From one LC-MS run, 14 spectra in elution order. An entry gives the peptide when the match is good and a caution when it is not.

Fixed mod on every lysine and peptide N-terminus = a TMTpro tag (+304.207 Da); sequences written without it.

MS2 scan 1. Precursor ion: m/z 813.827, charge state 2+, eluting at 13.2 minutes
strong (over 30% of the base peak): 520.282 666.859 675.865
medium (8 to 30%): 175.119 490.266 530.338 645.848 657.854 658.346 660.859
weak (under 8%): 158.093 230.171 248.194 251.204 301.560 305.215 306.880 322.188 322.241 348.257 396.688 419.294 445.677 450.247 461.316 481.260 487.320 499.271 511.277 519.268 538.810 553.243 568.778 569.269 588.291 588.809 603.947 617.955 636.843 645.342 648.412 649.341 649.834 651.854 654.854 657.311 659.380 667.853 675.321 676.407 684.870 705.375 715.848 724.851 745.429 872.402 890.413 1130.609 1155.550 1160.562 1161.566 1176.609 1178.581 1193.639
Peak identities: 175.12 -> y1 +R; 322.19 -> y2 +F; 450.25 -> y3 +Q; 461.32 -> b1 +R; 676.41 -> b3 +SQ; 158.09 -> y1-NH3; 519.27 -> y4-H3PO4; 530.34 -> b2-H2O; 659.38 -> b3-NH3; 745.43 -> b4-H3PO4; 648.41 -> a3; 305.22 -> whole tag
Call: RSQS(+79.97)S(+79.97)S(+79.97)QFR, 90%

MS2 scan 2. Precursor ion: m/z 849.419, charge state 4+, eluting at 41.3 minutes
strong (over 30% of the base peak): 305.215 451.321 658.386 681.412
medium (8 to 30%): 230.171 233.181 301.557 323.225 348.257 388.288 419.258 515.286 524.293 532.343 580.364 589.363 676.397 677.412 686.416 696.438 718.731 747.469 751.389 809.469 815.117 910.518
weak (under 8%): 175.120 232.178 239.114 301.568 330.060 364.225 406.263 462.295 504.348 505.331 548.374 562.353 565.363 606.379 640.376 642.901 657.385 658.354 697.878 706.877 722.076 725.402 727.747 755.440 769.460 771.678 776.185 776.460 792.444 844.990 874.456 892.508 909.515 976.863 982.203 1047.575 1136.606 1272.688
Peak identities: 451.32 -> y1 +K; 580.36 -> y2 +E; 681.41 -> y3 +T; 809.47 -> y4 +Q; 910.52 -> y5 +T; 1047.58 -> y6 +H; 524.29 -> y6^2; 1272.69 -> y8 +PQ; 419.26 -> b1 +N; 532.34 -> b2 +L; 589.36 -> b3 +G; 562.35 -> y2-H2O; 792.44 -> y4-NH3; 892.51 -> y5-H2O; 515.29 -> y6-H2O^2; 706.88 -> y10-H3PO4^2; 874.46 -> y13-H3PO4^2; 658.39 -> b4-H3PO4; 755.44 -> b5-H3PO4; 642.90 -> b7-H3PO4^2; 504.35 -> a2; 239.11 -> internal-TH; 305.22 -> whole tag
Call: NLGS(+79.97)PPKS(+79.97)PTHAS(+79.97)PQHTQTEK, 60%; or NLGSPPKS(+79.97)PT(+79.97)HAS(+79.97)PQHTQTEK, 20%; or NLGS(+79.97)PPKSPT(+79.97)HAS(+79.97)PQHTQTEK, 15%

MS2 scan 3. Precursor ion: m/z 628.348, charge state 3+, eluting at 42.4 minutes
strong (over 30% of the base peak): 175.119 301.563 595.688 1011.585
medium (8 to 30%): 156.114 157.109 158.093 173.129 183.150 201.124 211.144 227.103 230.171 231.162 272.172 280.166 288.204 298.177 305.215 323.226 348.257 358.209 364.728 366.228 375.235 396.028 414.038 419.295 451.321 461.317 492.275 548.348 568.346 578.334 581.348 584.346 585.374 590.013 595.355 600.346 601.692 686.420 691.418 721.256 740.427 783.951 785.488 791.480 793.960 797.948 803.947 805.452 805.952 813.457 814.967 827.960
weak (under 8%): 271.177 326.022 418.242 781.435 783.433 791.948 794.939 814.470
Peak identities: 175.12 -> y1 +R; 288.20 -> y2 +L; 375.24 -> y3 +S; 585.37 -> y5 +PI; 686.42 -> y6 +T; 785.49 -> y7 +V; 1011.59 -> y9 +PE; 584.35 -> y10^2 +R; 461.32 -> b1 +R; 231.16 -> b1^2; 548.35 -> b2 +S; 157.11 -> y1-H2O; 158.09 -> y1-NH3; 271.18 -> y2-NH3; 358.21 -> y3-NH3; 568.35 -> y5-NH3; 600.35 -> b8-H3PO4^2; 595.36 -> p-H3PO4^3; 280.17 -> internal-VTP-H2O; 298.18 -> internal-VTP; 305.22 -> whole tag; 595.69 -> p-H3PO4^3 iso1
Call: RSS(+79.97)RPEVTPISLR isolated at M+1, 95%; or RS(+79.97)SRPEVTPISLR isolated at M+1, 5%

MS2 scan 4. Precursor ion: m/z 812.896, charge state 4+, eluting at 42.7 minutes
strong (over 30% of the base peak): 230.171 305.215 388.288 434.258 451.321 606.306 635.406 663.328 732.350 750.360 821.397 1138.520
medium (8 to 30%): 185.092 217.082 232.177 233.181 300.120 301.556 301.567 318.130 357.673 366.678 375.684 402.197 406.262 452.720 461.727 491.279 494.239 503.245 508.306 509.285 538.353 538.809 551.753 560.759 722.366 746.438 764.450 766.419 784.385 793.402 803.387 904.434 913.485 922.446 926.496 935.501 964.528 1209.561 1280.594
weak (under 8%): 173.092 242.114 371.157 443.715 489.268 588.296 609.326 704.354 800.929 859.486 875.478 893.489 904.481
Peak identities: 451.32 -> y1 +K; 538.35 -> y2 +S; 635.41 -> y3 +P; 434.26 -> b1 +E; 491.28 -> b2 +G; 821.40 -> b5 +SDQ; 922.45 -> b6 +T; 859.49 -> y9-H3PO4^2; 803.39 -> b5-H2O; 904.43 -> b6-H2O; 406.26 -> a1; 793.40 -> a5; 305.22 -> whole tag
Call: EGSDQTT(+79.97)SIESKYMWT(+79.97)PSK isolated at M+1, 25%; or EGSDQTTS(+79.97)IESKYMWT(+79.97)PSK isolated at M+1, 20%; or EGS(+79.97)DQTTSIESKYMWT(+79.97)PSK isolated at M+1, 15%; or EGSDQTT(+79.97)SIES(+79.97)KYMWTPSK isolated at M+1, 5%; or other, 35%

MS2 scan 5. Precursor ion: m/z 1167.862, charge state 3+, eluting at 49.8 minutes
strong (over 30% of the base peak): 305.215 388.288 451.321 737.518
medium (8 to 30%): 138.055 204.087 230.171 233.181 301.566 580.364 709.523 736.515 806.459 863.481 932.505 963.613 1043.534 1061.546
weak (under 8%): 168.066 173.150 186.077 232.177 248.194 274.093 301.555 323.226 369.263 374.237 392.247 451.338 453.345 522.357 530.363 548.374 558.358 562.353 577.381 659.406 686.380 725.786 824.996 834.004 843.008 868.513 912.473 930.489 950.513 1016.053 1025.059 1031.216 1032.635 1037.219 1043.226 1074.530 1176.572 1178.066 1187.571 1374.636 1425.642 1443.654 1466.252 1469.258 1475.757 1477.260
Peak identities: 451.32 -> y1 +K; 580.36 -> y2 +E; 806.46 -> y4 +PE; 863.48 -> y5 +G; 737.52 -> b1 +K; 369.26 -> b1^2; 963.61 -> b3 +PE; 562.35 -> y2-H2O; 932.51 -> y6-H3PO4; 1061.55 -> y7-H3PO4; 1176.57 -> y8-H3PO4; 1032.64 -> b4-H3PO4; 834.00 -> b7-H3PO4^2; 709.52 -> a1; 305.22 -> whole tag
Call: KPES(+79.97)SKDS(+79.97)S(+79.97)EDES(+79.97)GPEEK, 45%; or KPESS(+79.97)KDS(+79.97)S(+79.97)EDES(+79.97)GPEEK, 40%; or other, 15%

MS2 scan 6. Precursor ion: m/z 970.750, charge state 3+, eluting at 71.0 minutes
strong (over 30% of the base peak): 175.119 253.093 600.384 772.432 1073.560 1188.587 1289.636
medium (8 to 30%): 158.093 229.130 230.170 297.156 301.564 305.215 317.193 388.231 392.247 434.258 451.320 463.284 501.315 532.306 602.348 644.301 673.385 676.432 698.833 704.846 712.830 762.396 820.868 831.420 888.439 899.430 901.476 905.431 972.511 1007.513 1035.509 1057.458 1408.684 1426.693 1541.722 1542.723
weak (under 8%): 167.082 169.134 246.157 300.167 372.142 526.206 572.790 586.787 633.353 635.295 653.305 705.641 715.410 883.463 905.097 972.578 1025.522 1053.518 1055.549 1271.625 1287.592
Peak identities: 175.12 -> y1 +R; 246.16 -> y2 +A; 317.19 -> y3 +A; 388.23 -> y4 +A; 501.32 -> y5 +L; 600.38 -> y6 +V; 715.41 -> y7 +D; 772.43 -> y8 +G; 901.48 -> y9 +E; 972.51 -> y10 +A; 1073.56 -> y11 +T; 1188.59 -> y12 +D; 1289.64 -> y13 +T; 1426.69 -> y14 +H; 1541.72 -> y15 +N(+0.98); 392.25 -> b1 +S; 463.28 -> b2 +A; 158.09 -> y1-NH3; 229.13 -> y2-NH3; 300.17 -> y3-NH3; 883.46 -> y9-H2O; 1055.55 -> y11-H2O; 1271.63 -> y13-H2O; 1408.68 -> y14-H2O; 704.85 -> y14-H2O^2; 532.31 -> b3-H2O; 633.35 -> b4-H3PO4; 762.40 -> b5-H3PO4; 253.09 -> internal-HN(+0.98); 305.22 -> whole tag; 1542.72 -> y15 iso1
Call: SAST(+79.97)ES(+79.97)GFHN(+0.98)HTDTAEGDVLAAAR isolated at M+1, 70%; or SAS(+79.97)TESGFHNHT(+79.97)DTAEGDVLAAAR isolated at M+2, 10%; or other, 20%

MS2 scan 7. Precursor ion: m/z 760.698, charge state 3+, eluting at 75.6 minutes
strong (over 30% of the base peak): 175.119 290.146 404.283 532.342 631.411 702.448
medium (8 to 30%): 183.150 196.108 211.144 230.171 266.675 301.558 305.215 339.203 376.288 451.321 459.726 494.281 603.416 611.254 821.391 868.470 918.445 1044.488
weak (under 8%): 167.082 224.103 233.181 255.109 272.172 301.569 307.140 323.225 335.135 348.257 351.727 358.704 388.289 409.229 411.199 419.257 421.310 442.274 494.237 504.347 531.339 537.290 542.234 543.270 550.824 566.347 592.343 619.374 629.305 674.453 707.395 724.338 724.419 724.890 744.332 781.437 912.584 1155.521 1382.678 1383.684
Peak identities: 175.12 -> y1 +R; 272.17 -> y2 +P; 409.23 -> y3 +H; 537.29 -> y5 +AG; 707.40 -> y7 +GL; 419.26 -> b1 +N; 532.34 -> b2 +I; 619.37 -> b3 +S; 1044.49 -> b17-H2O^2; 504.35 -> a2; 305.22 -> whole tag
Call: NISLS(+79.97)SEEEAEGLAGHPR, 40%; or NISLSS(+79.97)EEEAEGLAGHPR, 25%; or other, 35%

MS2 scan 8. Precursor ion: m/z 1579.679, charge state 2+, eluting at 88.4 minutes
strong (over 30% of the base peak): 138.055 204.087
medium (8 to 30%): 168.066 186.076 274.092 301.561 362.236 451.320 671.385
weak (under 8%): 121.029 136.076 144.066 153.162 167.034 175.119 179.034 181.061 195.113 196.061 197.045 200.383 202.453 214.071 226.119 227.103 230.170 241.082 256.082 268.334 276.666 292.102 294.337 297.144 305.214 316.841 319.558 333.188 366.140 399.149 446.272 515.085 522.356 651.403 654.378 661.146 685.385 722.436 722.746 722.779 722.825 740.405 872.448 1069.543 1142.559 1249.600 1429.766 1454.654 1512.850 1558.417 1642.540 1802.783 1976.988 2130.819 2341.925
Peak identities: 175.12 -> y1 +R; 333.19 -> y3 +SA; 446.27 -> y4 +L; 671.39 -> y6 +PQ; 362.24 -> b1 +G; 685.39 -> b4 +PPE; 740.41 -> y7-H3PO4; 1069.54 -> y10-H3PO4; 1142.56 -> b9-CH4SO; 136.08 -> immonium Y; 305.21 -> whole tag
Call: GPPEGSETM(+15.99)PYIDES(+79.97)PTMS(+79.97)PQLSAR isolated at M+1, 65%; or GPPEGS(+79.97)ETM(+15.99)PYIDESPTMS(+79.97)PQLSAR isolated at M+1, 10%; or GPPEGSET(+79.97)M(+15.99)PYIDESPTMS(+79.97)PQLSAR isolated at M+1, 5%; or GPPEGSETM(+15.99)PY(+79.97)IDESPTMS(+79.97)PQLSAR isolated at M+1, 5%; or other, 15%

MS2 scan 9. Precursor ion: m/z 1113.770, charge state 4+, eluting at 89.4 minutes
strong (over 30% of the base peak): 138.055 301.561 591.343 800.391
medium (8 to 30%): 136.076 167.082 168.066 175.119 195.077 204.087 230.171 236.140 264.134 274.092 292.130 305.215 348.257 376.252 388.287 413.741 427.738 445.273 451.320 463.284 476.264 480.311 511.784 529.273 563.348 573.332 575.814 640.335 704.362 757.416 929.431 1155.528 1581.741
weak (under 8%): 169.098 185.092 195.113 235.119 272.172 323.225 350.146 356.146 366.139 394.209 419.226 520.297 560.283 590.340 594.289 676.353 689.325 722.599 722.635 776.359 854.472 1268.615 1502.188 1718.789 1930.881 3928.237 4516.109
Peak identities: 175.12 -> y1 +R; 529.27 -> y4 +PQE; 800.39 -> y7 +PSS; 929.43 -> y8 +E; 1155.53 -> y10 +PE; 1268.62 -> y11 +L; 1581.74 -> y14 +PSE; 1718.79 -> y15 +H; 1930.88 -> y17 +PD; 376.25 -> b1 +A; 463.28 -> b2 +S; 591.34 -> b3 +Q; 445.27 -> b2-H2O; 573.33 -> b3-H2O; 757.42 -> b5-H3PO4; 854.47 -> b6-H3PO4; 348.26 -> a1; 563.35 -> a3; 167.08 -> internal-PS-H2O; 169.10 -> internal-PA; 185.09 -> internal-PS; 195.11 -> internal-PP; 235.12 -> internal-HP; 292.13 -> internal-AGY; 350.15 -> internal-PDH; 356.15 -> internal-PEE; 394.21 -> internal-PPAQ; 594.29 -> internal-PPAQEA; 136.08 -> immonium Y; 305.22 -> whole tag
Call: ASQPS(+79.97)PPAQEAGYSTLAQSYTPDHPSELPEEPSSPQER isolated at M+2, 85%; or other, 15%

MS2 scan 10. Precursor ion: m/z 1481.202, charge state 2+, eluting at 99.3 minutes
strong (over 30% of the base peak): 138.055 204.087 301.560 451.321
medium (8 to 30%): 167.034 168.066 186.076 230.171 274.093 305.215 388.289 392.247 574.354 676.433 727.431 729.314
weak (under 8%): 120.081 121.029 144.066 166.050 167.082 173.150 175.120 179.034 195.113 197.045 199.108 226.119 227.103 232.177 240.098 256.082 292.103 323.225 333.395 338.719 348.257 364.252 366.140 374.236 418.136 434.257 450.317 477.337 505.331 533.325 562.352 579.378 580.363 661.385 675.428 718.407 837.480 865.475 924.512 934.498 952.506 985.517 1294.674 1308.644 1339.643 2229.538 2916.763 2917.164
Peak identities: 451.32 -> y1 +K; 580.36 -> y2 +E; 727.43 -> y3 +F; 985.52 -> y5 +EE; 392.25 -> b1 +S; 505.33 -> b2 +L; 562.35 -> y2-H2O; 1339.64 -> y8-NH3; 574.35 -> b3-H3PO4; 661.39 -> b4-H3PO4; 718.41 -> b5-H3PO4; 865.48 -> b6-H3PO4; 952.51 -> b7-H3PO4; 364.25 -> a1; 477.34 -> a2; 120.08 -> immonium F; 305.22 -> whole tag
Call: SLS(+79.97)SGFSPEEAQQQDEEFEK isolated at M+1, 65%; or SLSS(+79.97)GFSPEEAQQQDEEFEK isolated at M+1, 15%; or SLSSGFS(+79.97)PEEAQQQDEEFEK isolated at M+1, 5%; or other, 15%

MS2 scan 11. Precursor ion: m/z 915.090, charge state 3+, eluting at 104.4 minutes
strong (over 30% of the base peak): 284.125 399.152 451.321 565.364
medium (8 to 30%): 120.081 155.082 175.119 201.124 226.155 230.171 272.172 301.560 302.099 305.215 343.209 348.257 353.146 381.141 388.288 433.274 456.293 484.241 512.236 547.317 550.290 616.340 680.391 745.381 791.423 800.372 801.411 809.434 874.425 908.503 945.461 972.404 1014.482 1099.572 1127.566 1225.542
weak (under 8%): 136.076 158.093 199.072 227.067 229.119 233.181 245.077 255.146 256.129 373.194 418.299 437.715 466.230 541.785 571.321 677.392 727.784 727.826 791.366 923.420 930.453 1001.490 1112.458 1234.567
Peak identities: 451.32 -> y1 +K; 565.36 -> y2 +N; 680.39 -> y3 +D; 809.43 -> y4 +E; 908.50 -> y5 +V; 433.27 -> b1 +Q; 547.32 -> b2 +N; 972.40 -> b5 +S(+79.97)EE; 791.42 -> y4-H2O; 616.34 -> b3-H3PO4; 745.38 -> b4-H3PO4; 874.43 -> b5-H3PO4; 945.46 -> b6-H3PO4; 1112.46 -> b7-H3PO4; 1225.54 -> b8-H3PO4; 284.13 -> internal-PGE; 302.10 -> internal-GED; 399.15 -> internal-PGED; 512.24 -> internal-PGEDI; 305.22 -> whole tag
Call: QNS(+79.97)EEAS(+79.97)LPGEDIVEDNK isolated at M+1, 99%

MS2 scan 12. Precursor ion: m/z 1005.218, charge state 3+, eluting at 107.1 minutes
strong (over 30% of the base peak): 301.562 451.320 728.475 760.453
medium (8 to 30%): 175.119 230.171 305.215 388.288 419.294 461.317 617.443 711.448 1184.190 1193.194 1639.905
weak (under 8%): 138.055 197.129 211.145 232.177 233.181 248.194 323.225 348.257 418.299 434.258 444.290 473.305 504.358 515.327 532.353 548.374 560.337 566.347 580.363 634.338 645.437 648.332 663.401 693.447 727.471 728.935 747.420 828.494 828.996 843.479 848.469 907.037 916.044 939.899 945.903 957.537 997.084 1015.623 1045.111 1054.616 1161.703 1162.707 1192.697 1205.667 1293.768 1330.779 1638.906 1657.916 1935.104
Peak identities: 451.32 -> y1 +K; 566.35 -> y2 +D; 663.40 -> y3 +P; 760.45 -> y4 +P; 828.49 -> y12^2; 461.32 -> b1 +R; 532.35 -> b2 +A; 645.44 -> b3 +I; 323.23 -> b3^2; 1045.11 -> y17-H3PO4^2; 515.33 -> b2-NH3; 728.48 -> b4-H3PO4; 504.36 -> a2; 617.44 -> a3; 197.13 -> internal-PV; 211.15 -> internal-PL; 305.22 -> whole tag; 829.00 -> y12^2 iso1
Call: RAIT(+79.97)PPVAS(+79.97)PVGRPLYLPPDK isolated at M+1, 90%

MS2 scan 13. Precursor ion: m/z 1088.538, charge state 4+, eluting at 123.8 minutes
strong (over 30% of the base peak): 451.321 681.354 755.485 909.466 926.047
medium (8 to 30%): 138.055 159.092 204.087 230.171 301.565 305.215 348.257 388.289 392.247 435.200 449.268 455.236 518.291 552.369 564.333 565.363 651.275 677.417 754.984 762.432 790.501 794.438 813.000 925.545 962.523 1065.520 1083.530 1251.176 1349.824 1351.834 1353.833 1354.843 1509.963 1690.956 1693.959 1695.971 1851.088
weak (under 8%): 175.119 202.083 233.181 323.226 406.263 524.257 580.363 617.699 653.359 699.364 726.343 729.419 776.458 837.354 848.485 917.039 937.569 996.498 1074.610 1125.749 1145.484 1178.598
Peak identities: 451.32 -> y1 +K; 1125.75 -> y4 +ELK; 1509.96 -> y7 +IRD; 755.49 -> y7^2; 813.00 -> y8^2 +D; 1851.09 -> y10 +PE; 926.05 -> y10^2; 617.70 -> y10^3; 392.25 -> b1 +S; 449.27 -> b2 +G; 917.04 -> y10-H2O^2; 1074.61 -> y13-H3PO4^2; 1251.18 -> y16-H3PO4^2; 518.29 -> b3-H3PO4; 681.35 -> b4-H3PO4; 794.44 -> b5-H3PO4; 202.08 -> internal-NS; 726.34 -> internal-PEDIRD; 159.09 -> immonium W; 305.22 -> whole tag
Call: SGS(+79.97)YLNSSINSAWSEHS(+79.97)LDPEDIRDELKK isolated at M+1, 35%; or SGSYLNSSINS(+79.97)AWSEHS(+79.97)LDPEDIRDELKK isolated at M+1, 20%; or SGSYLNSS(+79.97)INSAWSEHS(+79.97)LDPEDIRDELKK isolated at M+1, 10%; or SGS(+79.97)YLNSSINSAWS(+79.97)EHSLDPEDIRDELKK isolated at M+1, 5%; or other, 30%

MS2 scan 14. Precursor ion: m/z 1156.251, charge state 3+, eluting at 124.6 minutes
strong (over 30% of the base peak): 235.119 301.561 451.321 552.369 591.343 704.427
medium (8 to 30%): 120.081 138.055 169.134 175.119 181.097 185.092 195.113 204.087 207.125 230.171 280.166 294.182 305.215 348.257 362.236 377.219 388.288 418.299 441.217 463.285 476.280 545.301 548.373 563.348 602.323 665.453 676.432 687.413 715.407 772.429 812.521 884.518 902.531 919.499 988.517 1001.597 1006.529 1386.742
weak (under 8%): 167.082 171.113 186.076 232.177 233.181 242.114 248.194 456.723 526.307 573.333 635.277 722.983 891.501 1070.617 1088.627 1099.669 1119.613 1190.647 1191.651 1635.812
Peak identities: 451.32 -> y1 +K; 552.37 -> y2 +T; 665.45 -> y3 +I; 812.52 -> y4 +F; 1099.67 -> y7 +SSI; 1386.74 -> y10 +GDD; 362.24 -> b1 +G; 476.28 -> b2 +N; 545.30 -> b3-H3PO4; 602.32 -> b4-H3PO4; 715.41 -> b5-H3PO4; 772.43 -> b6-H3PO4; 919.50 -> b7-H3PO4; 1006.53 -> b8-H3PO4; 1119.61 -> b9-H3PO4; 1190.65 -> b10-H3PO4; 635.28 -> internal-PHIGDD; 120.08 -> immonium F; 305.22 -> whole tag; 1191.65 -> b10-H3PO4 iso1
Call: GNS(+79.97)GLGFSIAGGTDNPHIGDDSSIFITK isolated at M+1, 99%

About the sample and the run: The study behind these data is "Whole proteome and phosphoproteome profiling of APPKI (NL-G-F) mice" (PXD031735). Taxonomy: Mus musculus. Sample conditions: material: brain. Protease: trypsin. Spectra were recorded on Q Exactive HF using HCD fragmentation.